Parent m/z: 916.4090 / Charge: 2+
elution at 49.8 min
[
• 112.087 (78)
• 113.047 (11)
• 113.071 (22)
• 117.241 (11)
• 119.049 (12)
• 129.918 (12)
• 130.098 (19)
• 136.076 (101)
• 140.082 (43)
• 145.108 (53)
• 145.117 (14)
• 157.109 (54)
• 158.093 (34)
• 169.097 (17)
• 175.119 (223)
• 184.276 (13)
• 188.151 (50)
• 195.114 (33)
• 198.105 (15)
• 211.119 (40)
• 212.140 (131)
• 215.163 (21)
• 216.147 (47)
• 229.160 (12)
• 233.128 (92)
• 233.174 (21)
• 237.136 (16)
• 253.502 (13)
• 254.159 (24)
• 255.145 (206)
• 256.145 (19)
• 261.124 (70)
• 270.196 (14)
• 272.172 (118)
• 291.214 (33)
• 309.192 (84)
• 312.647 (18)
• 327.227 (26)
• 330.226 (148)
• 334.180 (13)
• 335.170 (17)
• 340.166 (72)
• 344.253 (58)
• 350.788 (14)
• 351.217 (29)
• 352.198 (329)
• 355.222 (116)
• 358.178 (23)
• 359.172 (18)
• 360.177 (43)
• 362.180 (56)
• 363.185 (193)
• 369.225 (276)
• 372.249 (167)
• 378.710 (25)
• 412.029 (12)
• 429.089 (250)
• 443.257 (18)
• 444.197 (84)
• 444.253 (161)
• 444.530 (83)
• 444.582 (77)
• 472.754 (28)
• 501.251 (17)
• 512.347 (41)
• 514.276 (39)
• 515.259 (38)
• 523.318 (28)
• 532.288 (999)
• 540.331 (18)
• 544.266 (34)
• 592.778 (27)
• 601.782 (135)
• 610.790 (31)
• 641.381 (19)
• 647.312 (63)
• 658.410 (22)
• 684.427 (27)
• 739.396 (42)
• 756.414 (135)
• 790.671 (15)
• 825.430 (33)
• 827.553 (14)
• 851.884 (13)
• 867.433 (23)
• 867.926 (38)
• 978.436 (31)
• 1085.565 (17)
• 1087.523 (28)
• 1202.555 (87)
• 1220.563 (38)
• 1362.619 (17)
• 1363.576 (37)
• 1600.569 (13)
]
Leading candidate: [+144.1021]-ARPATDS[+79.9663]FDDYPPR
Est. probability: 0.99
Mods: an iTRAQ 4-plex tag on the N-terminus and phosphorylation on S7
Formula: C74[13C]3H115N21[15N]O28P
Precursor mass error: -1.4 ppm
Backbone bonds with an ion: 10 of 13
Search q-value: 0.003
Protein: Eukaryotic translation initiation factor 4B (EIF4B, P23588)
Order taken from the database: P3-A4, S7-D9
Peak annotations:
mz,ion
112.09,Imm-R-NH3
136.08,Imm-Y
145.11,cleaved tag
157.11,y1-H2O
158.09,y1-NH3
169.10,internal PA
175.12,y1
188.15,a1
195.11,internal PP
216.15,b1
233.13,internal YP-CO
254.16,y2-H2O
255.15,y2-NH3
256.15,y2-NH3+i
261.12,internal YP
272.17,y2
344.25,a2
351.22,y3-H2O
352.20,y3-NH3
355.22,b2-NH3
358.18,internal YPP
369.23,y3
372.25,b2
512.35,a4
514.28,y4-H2O
515.26,y4-NH3
523.32,b4-NH3
532.29,y4
540.33,b4
544.27,b9-H3PO4^2
601.78,b10-H3PO4^2
641.38,b5
647.31,y5
756.41,b6
825.43,b7-H3PO4
867.43,prec-H3PO4^2
867.93,prec-H3PO4^2+i
978.44,y8-H3PO4
1087.52,b9-H3PO4
1202.56,b10-H3PO4

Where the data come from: organism=Homo sapiens. Sample conditions: strain: HCT116; material: cells; extract: IMAC phosphopeptide enrichment; itraq mix: metastatic clone (116, 117) and non-metastatic parent clone (114, 115). Digestion protease: trypsin. Instrument of acquisition: LTQ Orbitrap Velos.